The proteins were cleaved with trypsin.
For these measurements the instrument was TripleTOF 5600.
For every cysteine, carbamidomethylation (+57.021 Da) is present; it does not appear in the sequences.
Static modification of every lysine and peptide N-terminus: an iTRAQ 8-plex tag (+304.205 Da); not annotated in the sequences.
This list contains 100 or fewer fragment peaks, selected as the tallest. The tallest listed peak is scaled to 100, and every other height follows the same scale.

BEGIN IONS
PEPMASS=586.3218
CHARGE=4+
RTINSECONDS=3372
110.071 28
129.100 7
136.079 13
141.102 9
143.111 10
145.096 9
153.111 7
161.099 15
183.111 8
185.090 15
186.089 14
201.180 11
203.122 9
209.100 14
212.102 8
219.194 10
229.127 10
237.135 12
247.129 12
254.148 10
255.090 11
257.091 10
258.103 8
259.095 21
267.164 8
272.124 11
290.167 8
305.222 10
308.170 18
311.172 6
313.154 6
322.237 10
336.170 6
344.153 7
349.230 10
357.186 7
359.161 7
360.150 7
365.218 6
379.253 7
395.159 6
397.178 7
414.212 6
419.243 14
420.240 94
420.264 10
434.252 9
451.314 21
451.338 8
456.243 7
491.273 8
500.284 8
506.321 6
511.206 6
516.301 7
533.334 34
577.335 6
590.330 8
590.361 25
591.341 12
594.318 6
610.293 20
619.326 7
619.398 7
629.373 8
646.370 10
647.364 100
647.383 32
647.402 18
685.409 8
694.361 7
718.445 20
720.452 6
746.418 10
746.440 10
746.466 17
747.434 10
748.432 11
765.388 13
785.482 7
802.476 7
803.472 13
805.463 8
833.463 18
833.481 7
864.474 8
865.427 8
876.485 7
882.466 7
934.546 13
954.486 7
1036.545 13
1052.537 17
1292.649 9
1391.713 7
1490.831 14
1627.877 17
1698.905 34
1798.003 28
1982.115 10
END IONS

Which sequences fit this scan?
1. DLGGVSTTQEVVHAVIANLD - 99%

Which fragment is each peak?
y2 = 247.129, y11 2+ = 590.330, b1 = 420.240, b2 = 533.334, b4 = 647.364, b5 = 746.440, b6 = 833.463, b10 = 1292.649, b11 = 1391.713, b13 = 1627.877, b14 = 1698.905, b17 = 1982.115, a5 = 718.445, int(VHA) = 308.170, int(QEVV) = 456.243, imm(H) = 110.071

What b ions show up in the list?
b1, b2, b4, b5, b6, b10, b11, b13, b14 and b17.

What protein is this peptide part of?
Isopropylmalate dehydrogenase-like domain-containing protein (Ahy_B07g088947, A0A444YFZ8), residues 368 to 387 (shared; other genes: 1).